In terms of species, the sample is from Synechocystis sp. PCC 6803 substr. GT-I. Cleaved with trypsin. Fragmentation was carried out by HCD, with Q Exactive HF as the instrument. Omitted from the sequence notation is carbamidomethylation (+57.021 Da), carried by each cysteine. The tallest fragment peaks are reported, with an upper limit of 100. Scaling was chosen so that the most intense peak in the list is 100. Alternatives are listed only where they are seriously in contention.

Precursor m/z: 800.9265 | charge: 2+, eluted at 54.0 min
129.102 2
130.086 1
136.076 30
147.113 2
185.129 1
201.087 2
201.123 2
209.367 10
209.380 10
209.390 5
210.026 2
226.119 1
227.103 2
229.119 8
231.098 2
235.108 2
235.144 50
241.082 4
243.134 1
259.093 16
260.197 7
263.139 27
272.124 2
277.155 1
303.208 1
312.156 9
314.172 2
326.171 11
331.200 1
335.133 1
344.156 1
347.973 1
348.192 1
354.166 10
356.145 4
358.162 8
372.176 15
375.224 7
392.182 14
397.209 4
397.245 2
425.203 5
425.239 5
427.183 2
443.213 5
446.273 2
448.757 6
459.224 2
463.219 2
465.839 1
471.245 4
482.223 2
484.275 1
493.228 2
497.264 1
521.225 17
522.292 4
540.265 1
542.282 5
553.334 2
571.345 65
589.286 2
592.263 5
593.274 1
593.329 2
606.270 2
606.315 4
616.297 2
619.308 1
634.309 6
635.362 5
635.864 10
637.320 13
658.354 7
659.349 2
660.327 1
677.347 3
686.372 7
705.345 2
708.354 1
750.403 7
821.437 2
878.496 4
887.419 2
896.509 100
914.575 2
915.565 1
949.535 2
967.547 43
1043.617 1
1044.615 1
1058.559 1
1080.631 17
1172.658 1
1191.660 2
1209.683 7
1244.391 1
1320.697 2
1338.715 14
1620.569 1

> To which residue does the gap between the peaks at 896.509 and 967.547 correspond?
The difference is 71.038, which corresponds to alanine (A), residue mass 71.037.

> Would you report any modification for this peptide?
No reportable modification.

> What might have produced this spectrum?
- YVEELAPLDPVDLK (confident)

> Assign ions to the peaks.
147.11 [y1], 260.20 [y2], 375.22 [y3], 571.35 [y5], 686.37 [y6], 896.51 [y8], 448.76 [y8(2+)], 967.55 [y9], 484.28 [y9(2+)], 1080.63 [y10], 1209.68 [y11], 1338.72 [y12], 263.14 [b2], 392.18 [b3], 521.23 [b4], 634.31 [b5], 705.35 [b6], 129.10 [y1-H2O], 130.09 [y1-NH3], 553.33 [y5-H2O], 878.50 [y8-H2O], 949.54 [y9-H2O], 1191.66 [y11-H2O], 1320.70 [y12-H2O], 616.30 [b5-H2O], 235.14 [a2], 493.23 [a4], 606.32 [a5], 677.35 [a6], 185.13 [internal LA], 201.12 [internal VE-CO], 229.12 [internal VE], 231.10 [internal EE-CO], 241.08 [internal EE-H2O], 243.13 [internal EL], 259.09 [internal EE], 312.16 [internal DPV], 314.17 [internal ELA], 326.17 [internal PLD], 354.17 [internal EEL-H2O], 358.16 [internal VEE], 372.18 [internal EEL], 397.21 [internal APLD], 425.24 [internal LDPV], 427.18 [internal DPVD], 443.21 [internal EELA], 471.25 [internal VEEL], 522.29 [internal PLDPV], 637.32 [internal PLDPVD], 136.08 [Imm-Y]

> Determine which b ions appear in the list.
b2, b3, b4, b5 and b6.

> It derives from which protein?
Sll1049 protein (sll1049, P72653), residues 265 to 278.

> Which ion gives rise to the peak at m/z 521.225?
The identity of the m/z 521.225 peak is b4: the first 4 residues (YVEE), charge 1+.

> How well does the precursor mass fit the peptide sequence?
Computed m/z 800.9271, giving -0.7 ppm error.